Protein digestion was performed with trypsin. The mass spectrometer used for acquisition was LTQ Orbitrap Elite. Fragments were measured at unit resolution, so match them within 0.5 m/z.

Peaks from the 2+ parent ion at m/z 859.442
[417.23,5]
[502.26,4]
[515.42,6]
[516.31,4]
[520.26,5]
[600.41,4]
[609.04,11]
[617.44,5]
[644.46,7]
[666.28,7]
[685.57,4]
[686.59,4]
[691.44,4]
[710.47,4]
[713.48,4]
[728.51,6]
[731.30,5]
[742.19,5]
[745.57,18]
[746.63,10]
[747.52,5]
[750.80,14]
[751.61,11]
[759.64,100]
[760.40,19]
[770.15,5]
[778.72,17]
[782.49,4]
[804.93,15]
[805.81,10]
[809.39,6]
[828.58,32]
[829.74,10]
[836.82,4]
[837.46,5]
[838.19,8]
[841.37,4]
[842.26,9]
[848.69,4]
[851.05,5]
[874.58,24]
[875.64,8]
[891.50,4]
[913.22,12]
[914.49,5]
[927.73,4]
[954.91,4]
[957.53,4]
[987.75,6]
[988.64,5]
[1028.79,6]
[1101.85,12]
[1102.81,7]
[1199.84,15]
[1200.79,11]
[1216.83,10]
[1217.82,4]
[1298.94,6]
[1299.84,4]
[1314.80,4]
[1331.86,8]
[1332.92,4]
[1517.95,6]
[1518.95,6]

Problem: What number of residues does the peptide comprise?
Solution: 14 residues long.

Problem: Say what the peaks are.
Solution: 515.42 y4; 644.46 y5 +E; 745.57 y6 +T; 874.58 y7 +E; 987.75 y8 +I; 1101.85 y9 +N; 1216.83 y10 +D; 609.04 y10 2+; 1331.86 y11 +D; 1517.95 y12 +W; 759.64 y12 2+; 502.26 b4; 617.44 b5 +D; 731.30 b6 +N; 728.51 y6-NH3; 1199.84 y10-NH3; 1314.80 y11-NH3; 750.80 y12-H2O 2+; 713.48 b6-H2O; 746.63 y6 isotope; 875.64 y7 isotope; 1102.81 y9 isotope; 1200.79 y10-NH3 isotope; 1217.82 y10 isotope; 1332.92 y11 isotope; 1518.95 y12 isotope

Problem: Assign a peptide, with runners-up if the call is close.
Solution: TVWDDNIETEVLRK
How sure: 0.99

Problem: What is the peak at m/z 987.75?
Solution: At m/z 987.75: y8, corresponding to the last 8 residues (IETEVLRK), charge 1+.